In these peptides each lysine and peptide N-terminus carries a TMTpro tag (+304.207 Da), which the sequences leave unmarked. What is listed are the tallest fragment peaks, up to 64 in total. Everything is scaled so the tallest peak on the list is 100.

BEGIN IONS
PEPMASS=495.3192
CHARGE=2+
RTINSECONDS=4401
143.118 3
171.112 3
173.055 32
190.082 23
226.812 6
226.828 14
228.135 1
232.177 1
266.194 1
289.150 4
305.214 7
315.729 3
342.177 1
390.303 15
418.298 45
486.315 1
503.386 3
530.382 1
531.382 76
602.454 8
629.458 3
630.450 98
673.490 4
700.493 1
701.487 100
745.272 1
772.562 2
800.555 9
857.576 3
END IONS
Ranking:
  ILVAVGN (99%)
Modifications: only the fixed ones
Theoretical neutral mass: 988.6242 Da
Precursor error: -0.3 ppm
Explained intensity: 93%
Backbone bonds with an ion: 6 of 6
Precursor neutral mass: 988.624 Da
Peptide ends: one end was not made by the enzyme
Order not shown by the fragments: none
Peak assignments:
143.118 → int(VA-CO)
171.112 → int(VA)
173.055 → y2-NH3+
190.082 → y2+
228.135 → int(AVG)
289.150 → y3+
305.214 → intact tag
342.177 → y4-H2O+
390.303 → a1+
418.298 → b1+
486.315 → prec-H2O++
503.386 → a2+
531.382 → b2+
602.454 → a3+
630.450 → b3+
673.490 → a4+
701.487 → b4+
772.562 → a5+
800.555 → b5+
857.576 → b6+

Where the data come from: Cleavage enzyme: trypsin. Mass spectrometer used: Orbitrap Fusion Lumos.